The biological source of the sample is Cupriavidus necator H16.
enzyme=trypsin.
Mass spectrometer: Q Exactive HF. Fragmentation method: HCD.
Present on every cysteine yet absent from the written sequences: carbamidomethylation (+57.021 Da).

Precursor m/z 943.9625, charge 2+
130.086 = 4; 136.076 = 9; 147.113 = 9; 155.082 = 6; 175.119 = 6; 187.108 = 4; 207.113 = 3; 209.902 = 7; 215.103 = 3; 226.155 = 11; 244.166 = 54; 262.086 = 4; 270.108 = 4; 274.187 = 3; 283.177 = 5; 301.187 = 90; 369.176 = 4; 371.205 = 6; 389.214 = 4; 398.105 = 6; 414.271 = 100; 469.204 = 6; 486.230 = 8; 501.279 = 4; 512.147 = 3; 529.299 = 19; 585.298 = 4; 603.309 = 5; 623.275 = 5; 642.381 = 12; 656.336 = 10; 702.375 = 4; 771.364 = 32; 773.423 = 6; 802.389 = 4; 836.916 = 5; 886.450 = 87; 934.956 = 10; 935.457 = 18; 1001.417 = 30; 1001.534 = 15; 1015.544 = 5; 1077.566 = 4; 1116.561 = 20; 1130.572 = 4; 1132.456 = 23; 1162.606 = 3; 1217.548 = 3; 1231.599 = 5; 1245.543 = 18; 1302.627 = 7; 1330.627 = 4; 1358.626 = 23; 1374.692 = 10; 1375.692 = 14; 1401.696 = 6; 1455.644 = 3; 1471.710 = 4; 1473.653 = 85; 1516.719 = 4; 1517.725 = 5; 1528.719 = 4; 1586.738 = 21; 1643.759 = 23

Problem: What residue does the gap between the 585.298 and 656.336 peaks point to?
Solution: Spacing 71.038 -> alanine (A), residue mass 71.037.

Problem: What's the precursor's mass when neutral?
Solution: The neutral mass is 1885.910 Da, from (m/z − 1.00728) × 2.

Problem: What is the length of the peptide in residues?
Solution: 17 residues in total.

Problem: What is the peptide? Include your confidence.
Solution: DVRDVADDDMILDIGPK (confidence 0.99)

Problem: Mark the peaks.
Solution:
* 130.086 = y1-NH3
* 147.113 = y1
* 155.082 = internal GP
* 187.108 = a2
* 215.103 = b2
* 226.155 = y2-H2O
* 244.166 = y2
* 283.177 = y3-H2O
* 301.187 = y3
* 371.205 = b3
* 414.271 = y4
* 469.204 = b4-NH3
* 486.230 = b4
* 529.299 = y5
* 585.298 = b5
* 623.275 = b11(2+)
* 642.381 = y6
* 656.336 = b6
* 771.364 = b7
* 836.916 = y15(2+)
* 886.450 = y16(2+)
* 934.956 = prec-H2O(2+)
* 935.457 = prec-NH3(2+)
* 1001.417 = b9
* 1001.534 = y9
* 1116.561 = y10
* 1132.456 = b10
* 1217.548 = a11
* 1231.599 = y11
* 1245.543 = b11
* 1302.627 = y12
* 1330.627 = a12
* 1358.626 = b12
* 1401.696 = y13
* 1455.644 = b13-H2O
* 1473.653 = b13
* 1516.719 = y14
* 1517.725 = y14 13C
* 1586.738 = b14
* 1643.759 = b15

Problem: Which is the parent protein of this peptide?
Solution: Phosphoglycerate kinase, plasmid (cbbKP, P50320), residues 298 to 314.

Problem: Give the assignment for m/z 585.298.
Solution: The identity of the m/z 585.298 peak is b5: the first 5 residues (DVRDV), charge 1+.

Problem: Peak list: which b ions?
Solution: b2, b3, b4, b5, b6, b7, b9, b10, b11, b12, b13, b14 and b15.